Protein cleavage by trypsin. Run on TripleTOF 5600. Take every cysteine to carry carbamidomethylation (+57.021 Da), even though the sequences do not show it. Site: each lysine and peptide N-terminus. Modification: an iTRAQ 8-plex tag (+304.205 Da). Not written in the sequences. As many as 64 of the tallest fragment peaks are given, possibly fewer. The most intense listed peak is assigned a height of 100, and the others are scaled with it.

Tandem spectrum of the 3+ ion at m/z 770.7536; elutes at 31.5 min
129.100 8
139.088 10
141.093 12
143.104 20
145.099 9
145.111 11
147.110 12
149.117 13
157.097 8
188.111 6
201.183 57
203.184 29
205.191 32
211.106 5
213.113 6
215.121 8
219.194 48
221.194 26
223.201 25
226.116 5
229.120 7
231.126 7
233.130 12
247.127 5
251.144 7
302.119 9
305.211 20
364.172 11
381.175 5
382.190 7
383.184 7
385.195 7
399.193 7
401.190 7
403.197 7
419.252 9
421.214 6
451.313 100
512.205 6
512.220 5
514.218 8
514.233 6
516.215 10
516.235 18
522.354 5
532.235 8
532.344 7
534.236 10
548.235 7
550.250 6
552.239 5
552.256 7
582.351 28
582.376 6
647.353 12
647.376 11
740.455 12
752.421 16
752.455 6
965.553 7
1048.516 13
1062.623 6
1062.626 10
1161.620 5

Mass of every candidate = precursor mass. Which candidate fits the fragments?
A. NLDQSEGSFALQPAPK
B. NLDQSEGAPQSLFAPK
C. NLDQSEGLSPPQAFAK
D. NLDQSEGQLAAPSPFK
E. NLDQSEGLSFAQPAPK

Best fit: C
The number of matched b and y ions is 5 for A, 5 for B, 10 for C, 5 for D and 7 for E.

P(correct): 99%
Matched peaks: 305.211 cleaved tag, 419.252 b1, 451.313 y1, 522.354 y2, 532.344 b2, 647.376 b3, 740.455 y4, 965.553 y6, 1048.516 b7, 1062.626 y7, 1161.620 b8